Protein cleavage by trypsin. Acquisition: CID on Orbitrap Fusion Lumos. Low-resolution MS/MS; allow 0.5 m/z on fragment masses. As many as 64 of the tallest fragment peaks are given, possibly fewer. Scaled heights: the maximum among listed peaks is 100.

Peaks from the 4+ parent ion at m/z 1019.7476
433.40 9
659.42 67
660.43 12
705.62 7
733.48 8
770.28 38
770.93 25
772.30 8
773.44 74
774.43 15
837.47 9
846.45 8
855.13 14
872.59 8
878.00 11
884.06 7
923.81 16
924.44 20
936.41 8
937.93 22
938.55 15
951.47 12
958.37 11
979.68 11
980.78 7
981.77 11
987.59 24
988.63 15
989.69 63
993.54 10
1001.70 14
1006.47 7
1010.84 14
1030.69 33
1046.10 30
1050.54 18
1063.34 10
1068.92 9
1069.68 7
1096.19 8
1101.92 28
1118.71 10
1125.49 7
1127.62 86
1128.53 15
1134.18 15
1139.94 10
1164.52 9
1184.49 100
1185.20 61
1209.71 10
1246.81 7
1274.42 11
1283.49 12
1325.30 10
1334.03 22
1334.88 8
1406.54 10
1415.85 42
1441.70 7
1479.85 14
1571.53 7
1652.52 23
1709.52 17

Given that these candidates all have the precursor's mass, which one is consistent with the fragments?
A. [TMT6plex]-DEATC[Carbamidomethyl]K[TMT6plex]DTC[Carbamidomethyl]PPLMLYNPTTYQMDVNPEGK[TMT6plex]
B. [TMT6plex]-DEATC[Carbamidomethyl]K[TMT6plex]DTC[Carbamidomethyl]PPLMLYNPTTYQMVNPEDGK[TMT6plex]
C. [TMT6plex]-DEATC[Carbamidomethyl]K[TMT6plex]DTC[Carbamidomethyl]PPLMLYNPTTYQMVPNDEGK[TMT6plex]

It is A, [TMT6plex]-DEATC[Carbamidomethyl]K[TMT6plex]DTC[Carbamidomethyl]PPLMLYNPTTYQMDVNPEGK[TMT6plex]. Looking at matched b and y ions, we get 22 for A, 18 for B and 17 for C.

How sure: 99%
Peaks accounted for: 433.40: y2, 659.42: y4, 660.43: y4 isotope, 705.62: y10²⁺, 770.28: b9²⁺, 773.44: y5, 774.43: y5 isotope, 855.13: y13²⁺, 872.59: y6, 924.44: b12²⁺, 987.59: y7, 988.63: y7 isotope, 989.69: b13²⁺, 993.54: y15²⁺, 1046.10: b14²⁺, 1118.71: y8 or b15-H2O²⁺, 1127.62: b15²⁺, 1184.49: b16²⁺, 1246.81: y9, 1283.49: b18²⁺, 1325.30: b19-H2O²⁺, 1334.03: b19²⁺, 1415.85: b20²⁺, 1479.85: b21²⁺, 1652.52: b24²⁺, 1709.52: b25²⁺